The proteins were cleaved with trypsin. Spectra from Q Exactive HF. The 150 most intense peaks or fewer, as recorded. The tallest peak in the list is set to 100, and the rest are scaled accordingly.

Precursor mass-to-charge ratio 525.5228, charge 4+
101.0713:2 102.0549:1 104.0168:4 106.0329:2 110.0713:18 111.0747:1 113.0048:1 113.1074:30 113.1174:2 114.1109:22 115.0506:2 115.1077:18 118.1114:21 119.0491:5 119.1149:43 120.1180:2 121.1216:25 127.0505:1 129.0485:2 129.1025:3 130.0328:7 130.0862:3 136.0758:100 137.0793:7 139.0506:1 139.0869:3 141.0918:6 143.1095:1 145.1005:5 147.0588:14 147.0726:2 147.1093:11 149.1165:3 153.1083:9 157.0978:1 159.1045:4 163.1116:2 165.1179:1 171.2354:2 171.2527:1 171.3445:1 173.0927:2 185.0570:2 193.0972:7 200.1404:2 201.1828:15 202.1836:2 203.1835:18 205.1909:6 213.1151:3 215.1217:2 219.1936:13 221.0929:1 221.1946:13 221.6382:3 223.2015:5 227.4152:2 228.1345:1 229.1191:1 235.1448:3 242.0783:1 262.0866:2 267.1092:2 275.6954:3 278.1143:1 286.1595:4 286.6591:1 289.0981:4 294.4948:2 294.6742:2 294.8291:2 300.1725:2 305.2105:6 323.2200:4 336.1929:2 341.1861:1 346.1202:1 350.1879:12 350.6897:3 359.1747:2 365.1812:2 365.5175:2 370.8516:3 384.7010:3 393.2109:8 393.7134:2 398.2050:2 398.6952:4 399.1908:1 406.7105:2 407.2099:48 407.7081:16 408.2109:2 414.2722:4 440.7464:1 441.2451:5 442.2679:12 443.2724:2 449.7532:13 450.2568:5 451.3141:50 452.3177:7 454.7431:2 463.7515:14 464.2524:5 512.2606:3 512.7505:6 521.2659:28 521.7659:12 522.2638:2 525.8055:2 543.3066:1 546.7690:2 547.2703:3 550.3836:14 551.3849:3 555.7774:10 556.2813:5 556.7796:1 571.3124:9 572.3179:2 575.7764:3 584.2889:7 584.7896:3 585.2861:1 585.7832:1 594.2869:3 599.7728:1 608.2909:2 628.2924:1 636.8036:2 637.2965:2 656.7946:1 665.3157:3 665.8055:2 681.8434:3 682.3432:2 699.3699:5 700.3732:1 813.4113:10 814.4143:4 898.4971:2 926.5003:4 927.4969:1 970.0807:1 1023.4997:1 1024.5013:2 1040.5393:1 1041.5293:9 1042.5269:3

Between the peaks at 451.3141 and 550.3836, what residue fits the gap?
Observed 99.0695, residue mass 99.0684, matched to valine (V).

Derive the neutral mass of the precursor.
2098.062 Da = 4 × (m/z − 1.00728).

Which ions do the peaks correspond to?
* 451.31 = y1
* 550.38 = y2
* 275.70 = y2++
* 442.27 = b1
* 221.64 = b1++
* 571.31 = b2
* 286.16 = b2++
* 699.37 = b3
* 350.19 = b3++
* 813.41 = b4
* 407.21 = b4++
* 926.50 = b5
* 463.75 = b5++
* 1041.53 = b6
* 521.27 = b6++
* 608.29 = b7++
* 636.80 = b8++
* 665.32 = b9++
* 341.19 = b3-H2O++
* 398.21 = b4-H2O++
* 398.70 = b4-NH3++
* 454.74 = b5-H2O++
* 1024.50 = b6-NH3
* 512.26 = b6-H2O++
* 512.75 = b6-NH3++
* 599.77 = b7-NH3++
* 628.29 = b8-NH3++
* 656.79 = b9-NH3++
* 414.27 = a1
* 898.50 = a5
* 115.05 = internal GG
* 193.10 = internal GY-CO
* 200.14 = internal NI-CO
* 221.09 = internal GY
* 228.13 = internal NI
* 229.12 = internal ID
* 278.11 = internal GGY
* 101.07 = immonium Q
* 102.05 = immonium E
* 110.07 = immonium H
* 136.08 = immonium Y
* 305.21 = cleaved tag
* 113.11 = reporter ion
* 113.12 = reporter ion
* 114.11 = reporter ion
* 115.11 = reporter ion
* 118.11 = reporter ion
* 119.11 = reporter ion
* 120.12 = reporter ion
* 121.12 = reporter ion
* 111.07 = immonium H isotope
* 137.08 = immonium Y isotope
* 286.66 = b2++ isotope
* 350.69 = b3++ isotope
* 407.71 = b4++ isotope
* 408.21 = b4++ 2nd isotope
* 443.27 = b1 isotope
* 452.32 = y1 isotope
* 464.25 = b5++ isotope
* 521.77 = b6++ isotope
* 522.26 = b6++ 2nd isotope
* 551.38 = y2 isotope
* 572.32 = b2 isotope
* 700.37 = b3 isotope
* 814.41 = b4 isotope
* 927.50 = b5 isotope
* 1042.53 = b6 isotope

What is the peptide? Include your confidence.
(itraq8)-HEQNIDC(pam)GGGYVK(itraq8)
Confidence: 0.90

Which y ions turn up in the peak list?
y1 and y2.